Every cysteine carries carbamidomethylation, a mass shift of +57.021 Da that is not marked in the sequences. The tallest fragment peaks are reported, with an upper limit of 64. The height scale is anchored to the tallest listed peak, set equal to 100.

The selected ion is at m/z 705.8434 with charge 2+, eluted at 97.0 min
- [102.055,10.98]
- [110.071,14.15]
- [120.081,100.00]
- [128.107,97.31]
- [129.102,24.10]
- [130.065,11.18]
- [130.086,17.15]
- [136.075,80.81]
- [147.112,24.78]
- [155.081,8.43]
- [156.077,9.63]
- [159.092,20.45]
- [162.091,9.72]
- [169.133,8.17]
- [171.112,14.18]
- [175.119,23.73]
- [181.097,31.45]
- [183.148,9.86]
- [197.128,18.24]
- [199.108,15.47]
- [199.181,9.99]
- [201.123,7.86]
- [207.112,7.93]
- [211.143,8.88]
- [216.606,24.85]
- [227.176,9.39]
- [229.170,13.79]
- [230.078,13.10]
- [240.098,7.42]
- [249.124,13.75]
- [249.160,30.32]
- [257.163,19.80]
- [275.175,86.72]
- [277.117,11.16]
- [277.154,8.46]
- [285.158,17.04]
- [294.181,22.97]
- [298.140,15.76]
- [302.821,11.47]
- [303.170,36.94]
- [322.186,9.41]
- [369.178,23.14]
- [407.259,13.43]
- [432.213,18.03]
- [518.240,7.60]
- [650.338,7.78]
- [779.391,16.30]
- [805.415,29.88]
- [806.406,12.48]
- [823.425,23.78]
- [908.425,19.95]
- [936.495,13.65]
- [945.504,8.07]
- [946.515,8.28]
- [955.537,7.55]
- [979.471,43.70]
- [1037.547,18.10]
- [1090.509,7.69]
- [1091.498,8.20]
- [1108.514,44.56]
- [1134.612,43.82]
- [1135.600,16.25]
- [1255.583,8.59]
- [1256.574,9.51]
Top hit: (ac)-LFEAEEQDLFK - likely
Neutral mass: 1409.672 Da
Assignments: {"147.112": "y1 +K", "294.181": "y2 +F", "407.259": "y3 +L", "779.391": "y6 +EQD", "908.425": "y7 +E", "979.471": "y8 +A", "1108.514": "y9 +E", "1255.583": "y10 +F", "303.170": "b2 +(ac)-LF", "432.213": "b3 +E", "129.102": "y1-H2O", "130.086": "y1-NH3", "277.154": "y2-NH3", "1090.509": "y9-H2O", "1091.498": "y9-NH3", "285.158": "b2-H2O", "128.107": "a1", "275.175": "a2", "249.124": "int(FE-CO)", "277.117": "int(FE)", "102.055": "E immonium", "120.081": "F immonium"}

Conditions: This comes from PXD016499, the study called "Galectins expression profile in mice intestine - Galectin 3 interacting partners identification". The sample material stems from Mus musculus. Recorded for this sample: strain: C57BL/6; material: jejunum enterocytes. Protease used: trypsin. Fragmentation = HCD.